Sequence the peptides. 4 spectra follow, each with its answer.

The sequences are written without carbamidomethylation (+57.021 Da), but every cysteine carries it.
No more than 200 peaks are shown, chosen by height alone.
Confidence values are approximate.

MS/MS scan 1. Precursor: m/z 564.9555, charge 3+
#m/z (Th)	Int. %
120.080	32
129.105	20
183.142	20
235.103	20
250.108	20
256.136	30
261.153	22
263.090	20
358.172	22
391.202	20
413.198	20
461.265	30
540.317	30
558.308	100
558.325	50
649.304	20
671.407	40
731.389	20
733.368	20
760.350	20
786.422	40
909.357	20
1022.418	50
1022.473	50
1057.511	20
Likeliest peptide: IPWSEFFDLPSLNK [0.90]
Identified fragments: y2 at 261.153, y4 at 461.265, y5 at 558.325, y6 at 671.407, y7 at 786.422, b6 at 760.350, b8 at 1022.473, y5-H2O at 540.317, y12-NH3 2+ at 733.368, int. DLPS at 413.198, imm. F at 120.080

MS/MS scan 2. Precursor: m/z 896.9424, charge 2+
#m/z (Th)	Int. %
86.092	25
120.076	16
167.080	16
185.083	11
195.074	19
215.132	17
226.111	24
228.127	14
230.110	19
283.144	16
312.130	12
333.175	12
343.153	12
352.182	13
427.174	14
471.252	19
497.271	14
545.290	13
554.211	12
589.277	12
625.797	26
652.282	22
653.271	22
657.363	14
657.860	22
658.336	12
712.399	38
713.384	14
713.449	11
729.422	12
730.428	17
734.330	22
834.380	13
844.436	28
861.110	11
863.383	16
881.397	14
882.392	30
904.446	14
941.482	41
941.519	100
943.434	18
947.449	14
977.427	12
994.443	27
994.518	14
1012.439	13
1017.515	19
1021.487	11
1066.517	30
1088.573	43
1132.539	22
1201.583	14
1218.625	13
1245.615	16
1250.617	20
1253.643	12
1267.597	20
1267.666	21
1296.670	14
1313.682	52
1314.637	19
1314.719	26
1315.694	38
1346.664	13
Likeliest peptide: IFGETIDIAVGNCLDR [0.90]
Identified fragments: y6 at 734.330, y8 at 904.446, y9 at 1017.515, y10 at 1132.539, y11 at 1245.615, y12 at 1346.664

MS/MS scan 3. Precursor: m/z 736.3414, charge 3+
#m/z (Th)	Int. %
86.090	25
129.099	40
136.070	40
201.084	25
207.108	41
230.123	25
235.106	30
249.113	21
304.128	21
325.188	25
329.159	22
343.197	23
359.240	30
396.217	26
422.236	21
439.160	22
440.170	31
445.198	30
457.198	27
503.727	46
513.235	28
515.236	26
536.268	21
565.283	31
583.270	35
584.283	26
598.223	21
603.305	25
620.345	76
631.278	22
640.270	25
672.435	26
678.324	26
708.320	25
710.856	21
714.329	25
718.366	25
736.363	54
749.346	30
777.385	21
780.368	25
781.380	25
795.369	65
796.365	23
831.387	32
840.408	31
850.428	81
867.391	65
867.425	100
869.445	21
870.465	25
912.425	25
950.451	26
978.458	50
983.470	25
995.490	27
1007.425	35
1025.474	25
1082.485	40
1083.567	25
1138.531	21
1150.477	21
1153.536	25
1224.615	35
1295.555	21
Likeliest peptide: YAESLGQYAAASQSCNFALR [0.99]
Identified fragments: y3 at 359.240, y5 at 620.345, y6 at 780.368, y7 at 867.425, y8 at 995.490, y9 at 1082.485, y10 at 1153.536, b2 at 235.106, b7 at 749.346, b8 at 912.425, y8-NH3 at 978.458

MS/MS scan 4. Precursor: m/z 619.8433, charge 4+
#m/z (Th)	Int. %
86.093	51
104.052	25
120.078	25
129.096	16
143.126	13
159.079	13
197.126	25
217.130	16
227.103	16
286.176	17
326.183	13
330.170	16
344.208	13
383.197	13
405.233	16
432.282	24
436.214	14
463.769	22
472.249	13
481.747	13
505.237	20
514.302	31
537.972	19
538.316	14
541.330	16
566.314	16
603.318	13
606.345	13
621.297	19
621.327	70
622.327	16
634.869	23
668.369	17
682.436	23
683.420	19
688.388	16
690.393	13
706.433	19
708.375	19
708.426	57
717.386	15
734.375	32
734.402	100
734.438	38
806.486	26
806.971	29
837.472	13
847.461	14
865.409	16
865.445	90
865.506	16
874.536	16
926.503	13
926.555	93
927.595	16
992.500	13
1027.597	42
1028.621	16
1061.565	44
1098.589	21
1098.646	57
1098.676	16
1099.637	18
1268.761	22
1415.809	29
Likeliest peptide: KYETVIMPVFGIATPFHIATIK [0.90]
Identified fragments: y4 at 432.282, y6 at 682.436, y8 at 926.555, y8 2+ at 463.769, y9 at 1027.597, y9 2+ at 514.302, y10 at 1098.646, y12 at 1268.761, y12 2+ at 634.869, y13 at 1415.809, y15 3+ at 537.972, b6 at 734.402, b7 at 865.445, b8 2+ at 481.747, b9 at 1061.565, b4-NH3 at 505.237, b5-H2O at 603.318, b6-NH3 at 717.386, int. IAT at 286.176, imm. M at 104.052, imm. F at 120.078

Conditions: In terms of species, the sample is from Homo sapiens. The proteins had been digested by trypsin. The data come from TripleTOF 5600.